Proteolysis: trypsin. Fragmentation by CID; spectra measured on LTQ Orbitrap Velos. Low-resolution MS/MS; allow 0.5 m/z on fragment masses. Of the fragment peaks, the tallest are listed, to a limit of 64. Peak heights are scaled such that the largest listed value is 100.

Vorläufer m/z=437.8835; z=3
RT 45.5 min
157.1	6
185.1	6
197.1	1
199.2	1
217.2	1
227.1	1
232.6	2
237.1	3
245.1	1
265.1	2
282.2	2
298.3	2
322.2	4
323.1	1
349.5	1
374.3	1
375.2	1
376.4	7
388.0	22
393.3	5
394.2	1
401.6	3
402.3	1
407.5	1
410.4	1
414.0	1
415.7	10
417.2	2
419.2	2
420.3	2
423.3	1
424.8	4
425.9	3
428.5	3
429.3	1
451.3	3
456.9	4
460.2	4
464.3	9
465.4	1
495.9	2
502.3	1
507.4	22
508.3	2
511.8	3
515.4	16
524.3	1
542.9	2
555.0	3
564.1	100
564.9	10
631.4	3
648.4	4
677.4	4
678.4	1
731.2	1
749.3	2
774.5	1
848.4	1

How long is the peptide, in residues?
Peptide length = 11 residues.

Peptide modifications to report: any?
No, none.

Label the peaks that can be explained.
157.1 (y1-H2O), 237.1 (a2), 322.2 (y2), 393.3 (y3), 394.2 (y3 13C), 415.7 (b7-H2O 2+), 424.8 (b7 2+), 451.3 (b8-H2O 2+), 460.2 (b8 2+), 464.3 (y4), 465.4 (y4 13C), 495.9 (b9 2+), 515.4 (y9-H2O 2+), 648.4 (b5), 749.3 (b6)

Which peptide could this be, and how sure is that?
{"TYYYGTVAAFR": "secure"}

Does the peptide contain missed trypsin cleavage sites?
No.

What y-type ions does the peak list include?
y2, y3 and y4.

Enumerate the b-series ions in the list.
b5, b6, b7, b8 and b9.

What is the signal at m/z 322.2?
At m/z 322.2: y2, corresponding to the last 2 residues (FR), charge 1+.